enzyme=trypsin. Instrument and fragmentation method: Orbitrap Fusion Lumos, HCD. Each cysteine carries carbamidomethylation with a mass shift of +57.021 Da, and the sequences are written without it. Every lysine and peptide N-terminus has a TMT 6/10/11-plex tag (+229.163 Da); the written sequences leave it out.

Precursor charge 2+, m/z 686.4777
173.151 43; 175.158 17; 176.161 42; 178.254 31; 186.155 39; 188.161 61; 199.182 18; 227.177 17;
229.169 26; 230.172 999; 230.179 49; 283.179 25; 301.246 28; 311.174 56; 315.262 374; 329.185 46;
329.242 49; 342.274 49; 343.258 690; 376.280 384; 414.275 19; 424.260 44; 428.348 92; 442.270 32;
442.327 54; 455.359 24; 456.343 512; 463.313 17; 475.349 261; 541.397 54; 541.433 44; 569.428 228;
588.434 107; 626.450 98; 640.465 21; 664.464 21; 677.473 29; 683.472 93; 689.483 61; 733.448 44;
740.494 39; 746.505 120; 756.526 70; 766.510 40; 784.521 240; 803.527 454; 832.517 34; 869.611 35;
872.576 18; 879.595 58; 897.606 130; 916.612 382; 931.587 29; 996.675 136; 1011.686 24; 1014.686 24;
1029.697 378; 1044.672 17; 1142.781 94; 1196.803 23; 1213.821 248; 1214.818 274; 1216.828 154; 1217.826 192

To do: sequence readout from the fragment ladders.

Given a precursor m/z of 686.4777 and a charge of 2+, the neutral mass equals 1370.941 Da.

y series, read from the C-terminus, beginning at water plus a proton (19.018):
y1 376.280: +357.262 = K(+229.16)
y2 475.349: +99.069 = V
y3 588.434: +113.085 = L/I
y4 689.483: +101.049 = T
y5 746.505: +57.022 = G
y6 803.527: +57.022 = G
y7 916.612: +113.085 = L/I
y8 1029.697: +113.085 = L/I
The gap from the last y ion to the whole peptide (MH+) is 342.25, which corresponds to L/I with the terminal +229.16

For the b series, read from the N-terminus and start from a proton (1.007):
b1 343.258: +342.251 = L/I with the terminal +229.16
b2 456.343: +113.085 = L/I
b3 569.428: +113.085 = L/I
b4 626.450: +57.022 = G
b5 683.472: +57.022 = G
b6 784.521: +101.049 = T
b7 897.606: +113.085 = L/I
b8 996.675: +99.069 = V
End of the b ladder to MH+ - H2O: 357.26 = K(+229.16)

The peptide matched here is IILGGTIVK; its mass is calculated as 1370.927 Da. Telling L from I takes more than these masses.

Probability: 0.99
Marked peaks: 199.18 int IL-CO; 227.18 int IL; 230.17 cleaved tag; 315.26 a1; 329.19 int LGGT; 343.26 b1; 376.28 y1; 428.35 a2; 456.34 b2; 475.35 y2; 541.43 a3; 569.43 b3; 588.43 y3; 626.45 b4; 677.47 parent-H2O^2; 683.47 b5; 689.48 y4; 746.51 y5; 756.53 a6; 766.51 b6-H2O; 784.52 b6; 803.53 y6; 869.61 a7; 879.60 b7-H2O; 897.61 b7; 916.61 y7; 996.68 b8; 1011.69 y8-H2O; 1029.70 y8
Probably co-isolated: VIVVGAAASK (2+), giving 442.33 b2; 463.31 y2; 541.40 b3; 640.47 b4; 733.45 y6; 832.52 y7; 931.59 y8; 1044.67 y9